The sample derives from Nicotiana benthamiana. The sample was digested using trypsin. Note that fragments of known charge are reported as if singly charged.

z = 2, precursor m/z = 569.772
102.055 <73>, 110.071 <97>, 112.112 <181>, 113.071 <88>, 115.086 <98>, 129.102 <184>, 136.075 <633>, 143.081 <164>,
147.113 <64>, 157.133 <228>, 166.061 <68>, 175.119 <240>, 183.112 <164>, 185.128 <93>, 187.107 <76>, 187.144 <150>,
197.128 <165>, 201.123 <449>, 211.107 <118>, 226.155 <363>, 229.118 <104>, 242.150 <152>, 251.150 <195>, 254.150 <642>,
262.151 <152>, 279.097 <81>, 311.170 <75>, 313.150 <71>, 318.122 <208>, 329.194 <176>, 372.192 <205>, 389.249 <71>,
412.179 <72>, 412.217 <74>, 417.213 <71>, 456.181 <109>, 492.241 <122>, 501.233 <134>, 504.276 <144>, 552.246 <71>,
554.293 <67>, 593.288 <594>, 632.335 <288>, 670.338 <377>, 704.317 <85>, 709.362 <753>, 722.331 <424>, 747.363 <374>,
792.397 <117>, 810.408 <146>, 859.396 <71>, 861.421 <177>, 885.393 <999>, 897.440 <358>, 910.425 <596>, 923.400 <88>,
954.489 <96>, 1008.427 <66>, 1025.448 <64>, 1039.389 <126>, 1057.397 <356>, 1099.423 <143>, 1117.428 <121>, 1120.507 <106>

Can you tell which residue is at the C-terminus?
Arginine, i.e. R.

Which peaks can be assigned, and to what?
- y1 +R, 175.119
- y3 +TI, 389.249
- y4 +D, 504.276
- y5 +Q, 632.335
- y6 +D, 747.363
- y7 +Y, 910.425
- b2 +EV, 229.118
- b2-H2O, 211.107
- a1, 102.055
- a2, 201.123
- Y immonium, 136.075

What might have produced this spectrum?
EVYDQDTIR
Estimated probability: 99%